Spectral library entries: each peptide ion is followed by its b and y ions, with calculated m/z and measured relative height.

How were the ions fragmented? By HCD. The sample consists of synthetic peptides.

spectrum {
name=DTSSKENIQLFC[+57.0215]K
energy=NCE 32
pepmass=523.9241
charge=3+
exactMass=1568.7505
n	m/z (Th)	norm. int.	ion
1	147.113	26	y1
2	217.082	44	b2
3	307.143	81	y2
4	454.212	70	y3
5	567.296	83	y4
6	590.313	26	y9²⁺
7	633.829	23	y10²⁺
8	648.284	14	b6
9	677.345	100	y11²⁺
10	695.354	44	y5
11	762.326	58	b7
12	808.439	6	y6
13	875.411	5	b8
14	922.482	23	y7
15	1051.524	31	y8
}

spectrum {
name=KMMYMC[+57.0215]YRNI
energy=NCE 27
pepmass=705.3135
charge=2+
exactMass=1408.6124
n	m/z (Th)	norm. int.	ion
1	260.143	10	b2
2	391.183	10	b3
3	402.246	4	y3
4	554.247	6	b4
5	565.309	7	y4
6	582.745	5	b8²⁺
7	639.766	6	b9²⁺
8	685.287	3	b5
9	725.340	23	y5
10	856.380	36	y6
11	1019.444	50	y7
12	1150.484	100	y8
13	1281.525	69	y9
}

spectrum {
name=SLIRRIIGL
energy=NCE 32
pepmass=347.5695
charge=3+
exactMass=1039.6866
n	m/z (Th)	norm. int.	ion
1	132.102	53	y1
2	189.123	23	y2
3	201.123	19	b2
4	313.708	93	b5²⁺
5	314.207	25	b3
6	364.250	60	y6²⁺
7	370.250	27	b6²⁺
8	420.793	100	y7²⁺
9	426.793	23	b7²⁺
10	455.303	29	b8²⁺
11	477.335	24	y8²⁺
}

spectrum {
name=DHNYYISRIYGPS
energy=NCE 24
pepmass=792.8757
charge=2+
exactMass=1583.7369
n	m/z (Th)	norm. int.	ion
1	106.050	1	y1
2	203.103	41	y2
3	253.093	100	b2
4	260.124	34	y3
5	367.136	41	b3
6	423.187	25	y4
7	525.244	8	b8²⁺
8	530.199	45	b4
9	536.271	5	y5
10	581.786	20	b9²⁺
11	663.317	47	b10²⁺
12	691.828	20	b11²⁺
13	693.263	23	b5
14	735.362	33	y12²⁺
15	740.354	20	b12²⁺
16	779.405	43	y7
17	806.347	20	b6
18	892.489	35	y8
19	1049.480	9	b8
20	1055.552	52	y9
21	1162.564	16	b9
22	1218.615	34	y10
23	1325.627	16	b10
24	1332.658	35	y11
25	1382.649	11	b11
}

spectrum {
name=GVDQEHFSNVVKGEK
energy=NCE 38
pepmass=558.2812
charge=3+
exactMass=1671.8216
n	m/z (Th)	norm. int.	ion
1	147.113	44	y1
2	157.097	45	b2
3	231.140	1	y4²⁺
4	272.124	9	b3
5	276.155	13	y2
6	280.674	2	y5²⁺
7	330.208	1	y6²⁺
8	333.177	100	y3
9	430.745	2	y8²⁺
10	461.272	63	y4
11	504.280	3	y9²⁺
12	529.225	1	b5
13	560.340	37	y5
14	572.809	26	y10²⁺
15	637.330	6	y11²⁺
16	659.409	11	y6
17	666.284	4	b6
18	701.360	4	y12²⁺
19	758.873	27	y13²⁺
20	773.452	9	y7
21	813.353	4	b7
22	860.484	28	y8
23	900.385	1	b8
24	1007.552	25	y9
25	1014.428	6	b9
26	1113.496	2	b10
27	1144.611	8	y10
28	1273.654	3	y11
}

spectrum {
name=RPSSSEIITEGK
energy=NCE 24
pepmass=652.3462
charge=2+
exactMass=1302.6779
n	m/z (Th)	norm. int.	ion
1	147.113	18	y1
2	204.134	100	y2
3	254.161	6	b2
4	333.177	30	y3
5	379.196	4	b7²⁺
6	428.225	2	b4
7	434.225	58	y4
8	435.738	6	b8²⁺
9	486.261	10	b9²⁺
10	547.309	13	y5
11	579.293	3	b11²⁺
12	644.300	10	b6
13	660.393	14	y6
14	757.384	30	b7
15	870.468	62	b8
16	971.516	31	b9
17	1050.531	3	y10
18	1100.558	81	b10
19	1147.584	12	y11
20	1157.580	28	b11
}

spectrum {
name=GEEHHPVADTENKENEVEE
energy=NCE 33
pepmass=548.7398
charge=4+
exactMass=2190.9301
n	m/z (Th)	norm. int.	ion
1	148.060	100	y1
2	187.071	11	b2
3	277.103	11	y2
4	316.114	2	b3
5	344.146	5	b6²⁺
6	393.680	28	b7²⁺
7	429.199	18	b8²⁺
8	453.173	7	b4
9	486.712	20	b9²⁺
10	525.234	5	b14³⁺
11	537.236	16	b10²⁺
12	563.248	13	b15³⁺
13	590.232	45	b5
14	601.757	12	b11²⁺
15	606.263	20	b16³⁺
16	658.779	16	b12²⁺
17	787.348	11	b14²⁺
18	844.369	12	b15²⁺
19	908.890	35	b16²⁺
20	958.424	4	b17²⁺
21	972.417	9	b9
22	1202.507	5	b11
23	1316.550	5	b12
}

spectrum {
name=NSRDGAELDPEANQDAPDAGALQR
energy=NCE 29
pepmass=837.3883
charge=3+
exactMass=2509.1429
n	m/z (Th)	norm. int.	ion
1	175.119	7	y1
2	303.178	5	y2
3	358.183	3	b3
4	365.659	1	b7²⁺
5	414.222	19	y8²⁺
6	416.262	6	y3
7	422.201	1	b8²⁺
8	449.741	2	y9²⁺
9	473.210	7	b4
10	479.715	5	b9²⁺
11	487.299	3	y4
12	528.241	3	b10²⁺
13	530.232	1	b5
14	544.320	14	y5
15	592.763	5	b11²⁺
16	601.269	5	b6
17	615.357	33	y6
18	628.281	4	b12²⁺
19	685.303	2	b13²⁺
20	730.311	13	b7
21	749.332	6	b14²⁺
22	776.871	9	y15²⁺
23	806.845	2	b15²⁺
24	827.437	94	y8
25	842.364	4	b16²⁺
26	843.396	20	b8
27	898.474	34	y9
28	958.422	100	b9
29	1013.501	39	y10
30	1141.560	8	y11
31	1184.518	14	b11
32	1255.555	21	b12
33	1326.640	4	y13
34	1369.598	6	b13
35	1552.735	1	y15
36	1612.683	3	b15
37	1683.720	3	b16
}

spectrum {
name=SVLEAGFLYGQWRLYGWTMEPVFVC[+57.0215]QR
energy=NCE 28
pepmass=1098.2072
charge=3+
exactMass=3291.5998
n	m/z (Th)	norm. int.	ion
1	175.119	60	y1
2	187.108	42	b2
3	300.192	39	b3
4	429.234	21	b4
5	500.271	19	b5
6	905.466	100	y7
7	971.477	20	y15²⁺
8	1014.012	18	b17²⁺
9	1034.509	71	y8
10	1037.530	24	b10
11	1064.516	28	y16²⁺
12	1064.536	28	b18²⁺
13	1128.546	22	y17²⁺
14	1157.056	58	y18²⁺
15	1238.588	37	y19²⁺
16	1266.597	37	y10
17	1295.130	18	y20²⁺
18	1432.694	42	y23²⁺
19	1509.698	28	y12
}

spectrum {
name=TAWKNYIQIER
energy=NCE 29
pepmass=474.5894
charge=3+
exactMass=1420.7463
n	m/z (Th)	norm. int.	ion
1	173.092	26	b2
2	175.119	17	y1
3	209.126	1	y3²⁺
4	273.156	1	y4²⁺
5	304.162	10	y2
6	329.698	1	y5²⁺
7	359.171	3	b3
8	382.690	2	b6²⁺
9	417.246	33	y3
10	487.266	2	b4
11	532.298	17	y8²⁺
12	545.304	100	y4
13	601.309	7	b5
14	625.338	16	y9²⁺
15	658.388	13	y5
16	660.857	5	y10²⁺
17	764.373	27	b6
18	821.452	11	y6
19	877.457	3	b7
20	935.495	39	y7
21	1063.589	4	y8
}